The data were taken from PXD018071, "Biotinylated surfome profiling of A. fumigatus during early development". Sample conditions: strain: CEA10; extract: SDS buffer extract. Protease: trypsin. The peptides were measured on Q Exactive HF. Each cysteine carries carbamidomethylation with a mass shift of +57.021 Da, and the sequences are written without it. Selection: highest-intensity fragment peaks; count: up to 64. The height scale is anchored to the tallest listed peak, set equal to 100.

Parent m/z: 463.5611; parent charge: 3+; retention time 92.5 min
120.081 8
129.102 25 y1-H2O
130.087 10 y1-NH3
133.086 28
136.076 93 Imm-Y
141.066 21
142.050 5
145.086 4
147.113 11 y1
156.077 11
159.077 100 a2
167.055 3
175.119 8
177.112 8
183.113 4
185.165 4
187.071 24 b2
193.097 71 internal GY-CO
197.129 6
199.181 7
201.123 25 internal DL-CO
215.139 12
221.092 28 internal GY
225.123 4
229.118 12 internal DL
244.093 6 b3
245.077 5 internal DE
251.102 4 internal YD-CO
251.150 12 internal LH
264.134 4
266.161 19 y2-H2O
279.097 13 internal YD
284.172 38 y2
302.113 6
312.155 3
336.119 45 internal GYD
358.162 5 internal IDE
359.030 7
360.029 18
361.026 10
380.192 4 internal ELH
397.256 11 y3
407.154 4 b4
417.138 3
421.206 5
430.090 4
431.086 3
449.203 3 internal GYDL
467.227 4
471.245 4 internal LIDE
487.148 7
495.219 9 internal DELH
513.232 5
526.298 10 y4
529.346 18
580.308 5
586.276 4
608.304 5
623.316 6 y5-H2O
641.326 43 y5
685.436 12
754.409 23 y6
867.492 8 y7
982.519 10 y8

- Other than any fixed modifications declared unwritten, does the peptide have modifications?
  No modification to report.

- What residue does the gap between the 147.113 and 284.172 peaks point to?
  Here the gap is 137.059, a match for histidine (H) with its residue mass of 137.059.

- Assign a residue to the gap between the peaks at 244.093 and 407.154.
  That is a gap of 163.061, so it matches tyrosine (Y) (residue mass 163.063).

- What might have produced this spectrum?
  DAGYDLIDELHK
Confidence: 0.99

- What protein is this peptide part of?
  Nephrocystin 3-like N-terminal domain-containing protein (KXV57_000471, A0A9P8N8D5), residues 1487 to 1498.

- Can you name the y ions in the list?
  y1, y2, y3, y4, y5, y6, y7 and y8.

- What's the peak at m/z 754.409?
  m/z 754.409 is y6: the last 6 residues (IDELHK), charge 1+.